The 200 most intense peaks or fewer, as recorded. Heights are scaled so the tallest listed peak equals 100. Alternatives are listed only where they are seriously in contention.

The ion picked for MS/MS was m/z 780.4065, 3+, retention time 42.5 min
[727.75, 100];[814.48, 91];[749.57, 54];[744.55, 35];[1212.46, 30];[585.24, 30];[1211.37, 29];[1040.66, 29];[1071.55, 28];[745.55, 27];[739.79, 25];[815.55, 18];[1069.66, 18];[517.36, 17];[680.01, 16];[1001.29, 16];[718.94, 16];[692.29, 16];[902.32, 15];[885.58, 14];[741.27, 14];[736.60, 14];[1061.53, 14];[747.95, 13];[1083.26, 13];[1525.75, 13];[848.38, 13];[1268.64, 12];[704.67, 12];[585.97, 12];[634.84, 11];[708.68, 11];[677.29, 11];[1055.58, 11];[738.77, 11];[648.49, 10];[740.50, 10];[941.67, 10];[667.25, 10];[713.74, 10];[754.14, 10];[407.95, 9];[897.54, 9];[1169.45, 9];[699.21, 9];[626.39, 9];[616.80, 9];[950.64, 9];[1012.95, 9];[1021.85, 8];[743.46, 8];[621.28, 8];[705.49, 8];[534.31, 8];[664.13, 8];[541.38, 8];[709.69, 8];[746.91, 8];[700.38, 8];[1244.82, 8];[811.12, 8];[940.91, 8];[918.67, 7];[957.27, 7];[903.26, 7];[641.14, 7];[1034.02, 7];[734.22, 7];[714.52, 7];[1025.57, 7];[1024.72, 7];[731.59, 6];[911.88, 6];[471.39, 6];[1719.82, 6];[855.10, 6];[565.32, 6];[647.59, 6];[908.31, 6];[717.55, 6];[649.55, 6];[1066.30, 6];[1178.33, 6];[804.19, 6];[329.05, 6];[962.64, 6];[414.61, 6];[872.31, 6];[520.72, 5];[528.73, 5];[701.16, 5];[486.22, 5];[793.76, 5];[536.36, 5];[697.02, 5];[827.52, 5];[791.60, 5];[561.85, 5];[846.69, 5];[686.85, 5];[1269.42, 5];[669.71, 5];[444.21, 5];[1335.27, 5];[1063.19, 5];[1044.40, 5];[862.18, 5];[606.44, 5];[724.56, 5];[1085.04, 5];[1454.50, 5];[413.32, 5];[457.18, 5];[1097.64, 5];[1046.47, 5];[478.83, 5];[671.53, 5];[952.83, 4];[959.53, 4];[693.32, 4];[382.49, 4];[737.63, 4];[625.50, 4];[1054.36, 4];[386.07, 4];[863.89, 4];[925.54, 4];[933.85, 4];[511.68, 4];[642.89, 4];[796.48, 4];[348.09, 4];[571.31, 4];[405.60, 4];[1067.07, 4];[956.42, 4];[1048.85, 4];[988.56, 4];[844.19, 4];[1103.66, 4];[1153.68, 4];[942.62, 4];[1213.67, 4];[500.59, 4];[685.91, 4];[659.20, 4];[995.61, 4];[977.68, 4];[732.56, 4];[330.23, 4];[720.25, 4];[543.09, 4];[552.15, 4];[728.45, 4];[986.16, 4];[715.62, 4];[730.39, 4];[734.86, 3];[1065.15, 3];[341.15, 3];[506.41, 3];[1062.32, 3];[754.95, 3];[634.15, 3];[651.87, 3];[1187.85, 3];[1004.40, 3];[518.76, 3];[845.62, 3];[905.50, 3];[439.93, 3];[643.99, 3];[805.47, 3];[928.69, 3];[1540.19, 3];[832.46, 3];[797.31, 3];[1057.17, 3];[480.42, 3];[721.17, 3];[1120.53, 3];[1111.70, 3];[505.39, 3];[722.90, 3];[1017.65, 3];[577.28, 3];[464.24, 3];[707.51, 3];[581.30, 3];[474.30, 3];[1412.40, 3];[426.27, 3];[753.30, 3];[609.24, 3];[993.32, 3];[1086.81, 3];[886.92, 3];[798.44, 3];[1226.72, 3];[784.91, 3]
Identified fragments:
y4	517.36
y6	717.55
y7	814.48
y7^2	407.95
y8	885.58
y10	1071.55
y11^2	585.97
b7	827.52
b8	941.67
b9	1040.66
b11	1268.64
b11^2	634.84
b12^2	692.29
b13^2	727.75
b14	1525.75
b20^2	1083.26
y14-H2O^2	747.95
b13-H2O^2	718.94
y7 isotope	815.55
b8 isotope	942.62
Putative peptide: [Carbamidomethyl]-SQLGDRLNVEVDAAPTVDLNR, favoured
Observed mass: 2338.198 Da

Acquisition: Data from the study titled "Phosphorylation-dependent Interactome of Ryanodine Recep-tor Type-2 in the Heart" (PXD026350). The analysed material came from Mus musculus. Sample details: material: heart ventricle lysate. Proteolysis: trypsin. Instrument used: LTQ Orbitrap Discovery. Fragmentation used: CID. Low-resolution MS/MS; allow 0.5 m/z on fragment masses.